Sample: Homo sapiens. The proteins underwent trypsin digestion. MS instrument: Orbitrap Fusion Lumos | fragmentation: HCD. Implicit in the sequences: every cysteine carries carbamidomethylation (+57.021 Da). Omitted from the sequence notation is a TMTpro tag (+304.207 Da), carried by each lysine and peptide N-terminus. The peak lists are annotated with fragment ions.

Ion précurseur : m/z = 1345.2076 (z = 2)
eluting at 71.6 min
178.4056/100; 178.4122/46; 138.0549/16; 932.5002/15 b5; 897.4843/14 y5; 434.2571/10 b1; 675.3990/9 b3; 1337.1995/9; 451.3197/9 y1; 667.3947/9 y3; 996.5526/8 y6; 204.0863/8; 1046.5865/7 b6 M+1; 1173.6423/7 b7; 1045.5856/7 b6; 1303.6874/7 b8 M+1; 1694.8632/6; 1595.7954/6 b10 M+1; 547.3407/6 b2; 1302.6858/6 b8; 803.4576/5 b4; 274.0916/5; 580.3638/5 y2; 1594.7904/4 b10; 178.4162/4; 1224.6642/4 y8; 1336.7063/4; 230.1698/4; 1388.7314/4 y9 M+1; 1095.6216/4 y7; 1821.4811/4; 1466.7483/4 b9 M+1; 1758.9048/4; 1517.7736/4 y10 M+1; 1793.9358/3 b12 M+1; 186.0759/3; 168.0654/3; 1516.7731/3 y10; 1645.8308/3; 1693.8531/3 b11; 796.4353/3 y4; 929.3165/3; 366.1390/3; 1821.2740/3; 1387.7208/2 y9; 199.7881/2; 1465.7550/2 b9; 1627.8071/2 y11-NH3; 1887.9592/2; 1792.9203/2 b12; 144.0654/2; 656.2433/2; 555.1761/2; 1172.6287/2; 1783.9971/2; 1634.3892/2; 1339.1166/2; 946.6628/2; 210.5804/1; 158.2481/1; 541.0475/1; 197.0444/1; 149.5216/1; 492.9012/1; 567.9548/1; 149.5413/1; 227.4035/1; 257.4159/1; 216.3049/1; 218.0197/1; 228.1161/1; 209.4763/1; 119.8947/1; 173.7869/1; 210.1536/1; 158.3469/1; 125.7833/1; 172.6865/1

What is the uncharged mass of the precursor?
M = (m/z − 1.00728) × 2 = 2688.401 Da.

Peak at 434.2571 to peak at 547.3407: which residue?
Here the gap is 113.0836, a match for leucine or isoleucine (L/I) with its residue mass of 113.0841.

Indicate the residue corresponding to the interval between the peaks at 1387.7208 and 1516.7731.
Gap 129.0523: glutamate (E), residue mass 129.0426.

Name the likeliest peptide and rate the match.
1. ELQQELQEYEVVTESEK - 99%

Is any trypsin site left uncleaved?
No site was missed.

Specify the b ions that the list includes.
b1, b2, b3, b4, b5, b6, b7, b8, b9, b10, b11 and b12.

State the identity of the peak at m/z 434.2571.
The peak at m/z 434.2571 belongs to b1, i.e. the first residue (E), charge 1+.